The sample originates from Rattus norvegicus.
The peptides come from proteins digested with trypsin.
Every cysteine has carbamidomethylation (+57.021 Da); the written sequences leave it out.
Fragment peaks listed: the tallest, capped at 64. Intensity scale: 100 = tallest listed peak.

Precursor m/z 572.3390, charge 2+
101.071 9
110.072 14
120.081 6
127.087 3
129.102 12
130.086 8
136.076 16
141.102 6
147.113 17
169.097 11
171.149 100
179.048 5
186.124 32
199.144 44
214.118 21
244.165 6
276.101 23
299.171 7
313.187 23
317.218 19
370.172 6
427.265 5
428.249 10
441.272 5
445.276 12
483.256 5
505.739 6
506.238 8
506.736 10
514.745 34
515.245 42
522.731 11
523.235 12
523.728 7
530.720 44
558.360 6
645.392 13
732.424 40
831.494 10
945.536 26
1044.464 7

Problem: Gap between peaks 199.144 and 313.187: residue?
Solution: That is a gap of 114.043, so it matches asparagine (N) (residue mass 114.043).

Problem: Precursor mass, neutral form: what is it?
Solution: By the relation M = (m/z − 1.00728) × 2, M is 1142.663 Da.

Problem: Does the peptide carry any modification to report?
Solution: No modification to report.

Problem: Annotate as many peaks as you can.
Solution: y1 +K 147.113, y3 +GL 317.218, y4 +Q 445.276, y5 +L 558.360, y6 +S 645.392, y7 +S 732.424, y8 +V 831.494, y9 +N 945.536, b2 +VV 199.144, b3 +N 313.187, y1-H2O 129.102, y1-NH3 130.086, y4-H2O 427.265, y4-NH3 428.249, a2 171.149, VN-CO internal 186.124, VN internal 214.118, LQG internal 299.171, immonium Q 101.071

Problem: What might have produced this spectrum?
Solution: VVNVSSLQGLK
Match confidence: 99%